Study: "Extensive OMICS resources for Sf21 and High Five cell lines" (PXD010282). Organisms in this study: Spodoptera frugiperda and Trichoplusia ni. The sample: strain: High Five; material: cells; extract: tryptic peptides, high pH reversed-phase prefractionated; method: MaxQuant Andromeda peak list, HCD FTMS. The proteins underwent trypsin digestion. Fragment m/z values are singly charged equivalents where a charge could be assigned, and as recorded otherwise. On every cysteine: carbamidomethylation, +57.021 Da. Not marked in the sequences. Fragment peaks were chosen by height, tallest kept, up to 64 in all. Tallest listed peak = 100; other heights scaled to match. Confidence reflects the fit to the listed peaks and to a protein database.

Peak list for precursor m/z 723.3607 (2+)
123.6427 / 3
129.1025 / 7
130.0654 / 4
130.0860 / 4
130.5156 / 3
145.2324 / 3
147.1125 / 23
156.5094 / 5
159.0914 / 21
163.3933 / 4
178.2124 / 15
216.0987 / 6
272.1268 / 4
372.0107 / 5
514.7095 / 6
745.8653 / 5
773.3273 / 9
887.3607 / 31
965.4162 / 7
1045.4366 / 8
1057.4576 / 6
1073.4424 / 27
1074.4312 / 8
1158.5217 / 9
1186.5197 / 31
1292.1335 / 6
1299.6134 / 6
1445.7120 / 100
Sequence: NTDRGNDNWLIK
Confidence: high, 99%
Formula: C61H96N20O21
Explained intensity: 72%
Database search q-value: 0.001
Observed mass: 1444.707 Da
Fragment annotation:
- 129.1025: y1-H2O+
- 130.0860: y1-NH3+
- 147.1125: y1+
- 159.0914: Imm-W
- 216.0987: b2+
- 773.3273: b7+
- 887.3607: b8+
- 1073.4424: b9+
- 1186.5197: b10+
- 1299.6134: b11+
- 1445.7120: precursor+